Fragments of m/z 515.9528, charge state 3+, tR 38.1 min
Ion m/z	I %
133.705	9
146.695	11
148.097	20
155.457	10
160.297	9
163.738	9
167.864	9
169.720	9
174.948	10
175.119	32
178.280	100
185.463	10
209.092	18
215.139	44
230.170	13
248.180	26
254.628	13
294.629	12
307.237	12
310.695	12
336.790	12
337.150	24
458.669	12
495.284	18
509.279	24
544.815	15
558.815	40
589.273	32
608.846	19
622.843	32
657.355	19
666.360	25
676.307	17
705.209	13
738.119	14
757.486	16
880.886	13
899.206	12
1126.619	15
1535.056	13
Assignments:
ion	m/z
y2 +PV	215.139
b7^2+	509.279
b8^2+ +V	558.815
b9^2+ +Q	622.843
b10^2+ +S	666.360
b10-H2O^2+	657.355
intact tag	230.170
Possible identities:
1) DRAK[TMT6plex]ESTVQSPV - 0.75
Measured neutral mass: 1544.837 Da

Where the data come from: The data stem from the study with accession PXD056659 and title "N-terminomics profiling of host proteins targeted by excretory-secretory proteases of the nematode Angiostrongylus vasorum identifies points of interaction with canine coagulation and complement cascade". The study covers Canis lupus familiaris and Angiostrongylus vasorum. Sample details: material: serum; health: healthy; tmt channels: Angiostrongylus vasorum ESP-treated and PBS control, 5 dogs each; extract: post-polymer N-terminal peptides (TAILS). Enzyme used for proteolysis: trypsin. Instrument: Orbitrap Fusion Lumos, HCD.